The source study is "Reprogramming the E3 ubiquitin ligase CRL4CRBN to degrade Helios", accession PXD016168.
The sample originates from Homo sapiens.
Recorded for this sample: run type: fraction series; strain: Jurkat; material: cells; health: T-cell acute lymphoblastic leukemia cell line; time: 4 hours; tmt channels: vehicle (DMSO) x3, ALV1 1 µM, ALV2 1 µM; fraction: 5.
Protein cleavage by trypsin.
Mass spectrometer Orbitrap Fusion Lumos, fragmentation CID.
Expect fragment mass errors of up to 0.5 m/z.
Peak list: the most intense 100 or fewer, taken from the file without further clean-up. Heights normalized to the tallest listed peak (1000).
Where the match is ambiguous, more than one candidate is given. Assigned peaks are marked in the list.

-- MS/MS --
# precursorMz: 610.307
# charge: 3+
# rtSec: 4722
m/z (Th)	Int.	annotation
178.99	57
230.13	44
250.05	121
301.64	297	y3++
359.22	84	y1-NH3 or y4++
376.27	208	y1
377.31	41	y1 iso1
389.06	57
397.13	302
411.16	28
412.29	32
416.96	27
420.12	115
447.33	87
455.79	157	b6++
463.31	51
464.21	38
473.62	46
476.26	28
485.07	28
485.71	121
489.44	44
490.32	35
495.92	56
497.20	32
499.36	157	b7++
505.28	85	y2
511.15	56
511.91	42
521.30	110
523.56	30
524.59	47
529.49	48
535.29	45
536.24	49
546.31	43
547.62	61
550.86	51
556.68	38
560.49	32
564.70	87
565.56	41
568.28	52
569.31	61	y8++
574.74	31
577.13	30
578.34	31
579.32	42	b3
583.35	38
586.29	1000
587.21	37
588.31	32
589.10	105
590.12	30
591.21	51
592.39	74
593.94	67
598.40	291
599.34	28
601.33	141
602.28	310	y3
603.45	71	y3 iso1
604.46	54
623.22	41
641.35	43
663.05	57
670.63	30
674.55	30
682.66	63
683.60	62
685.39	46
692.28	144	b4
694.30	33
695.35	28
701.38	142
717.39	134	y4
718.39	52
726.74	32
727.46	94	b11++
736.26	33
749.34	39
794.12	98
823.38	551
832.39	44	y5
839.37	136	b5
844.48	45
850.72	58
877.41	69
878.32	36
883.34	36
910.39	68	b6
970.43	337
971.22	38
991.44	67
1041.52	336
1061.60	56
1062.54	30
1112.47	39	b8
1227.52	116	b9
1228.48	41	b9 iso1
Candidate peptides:
1) [TMT6plex]-DFSLM[Oxidation]ASDDPEK[TMT6plex]: 99%
Chemical formula: C73[13C]8H127N15[15N]2O28S | Calculated mass: 1827.8966 Da | Protein match: Arf-GAP with coiled-coil, ANK repeat and PH domain-containing protein 1 (ACAP1, Q15027) | Residues: 718-729 | Organism: Homo sapiens | Order taken from the database: D1-S3